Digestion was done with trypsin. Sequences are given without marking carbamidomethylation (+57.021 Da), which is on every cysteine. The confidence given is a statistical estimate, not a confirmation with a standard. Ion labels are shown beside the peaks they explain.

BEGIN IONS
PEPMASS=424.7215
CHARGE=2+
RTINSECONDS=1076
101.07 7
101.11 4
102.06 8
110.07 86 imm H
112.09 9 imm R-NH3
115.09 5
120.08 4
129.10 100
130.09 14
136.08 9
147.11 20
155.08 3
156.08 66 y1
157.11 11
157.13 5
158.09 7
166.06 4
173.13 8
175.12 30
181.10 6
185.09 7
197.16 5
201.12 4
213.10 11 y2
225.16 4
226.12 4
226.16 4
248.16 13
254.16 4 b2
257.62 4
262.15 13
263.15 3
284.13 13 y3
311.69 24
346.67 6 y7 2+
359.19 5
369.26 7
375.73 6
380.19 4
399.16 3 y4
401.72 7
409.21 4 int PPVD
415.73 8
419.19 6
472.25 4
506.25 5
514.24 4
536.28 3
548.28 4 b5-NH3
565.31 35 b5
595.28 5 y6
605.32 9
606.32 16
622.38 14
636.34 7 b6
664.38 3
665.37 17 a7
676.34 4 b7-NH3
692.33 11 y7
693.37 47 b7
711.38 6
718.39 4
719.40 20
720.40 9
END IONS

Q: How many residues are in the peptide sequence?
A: Residue count: 8.

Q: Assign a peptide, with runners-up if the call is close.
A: RPPVDAGH [confident, 99%]

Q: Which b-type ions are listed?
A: b2, b5, b6 and b7.

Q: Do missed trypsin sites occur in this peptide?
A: Count: 0.

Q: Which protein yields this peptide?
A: Small integral membrane protein 13 (Smim13, E9Q942), residues 81 to 88.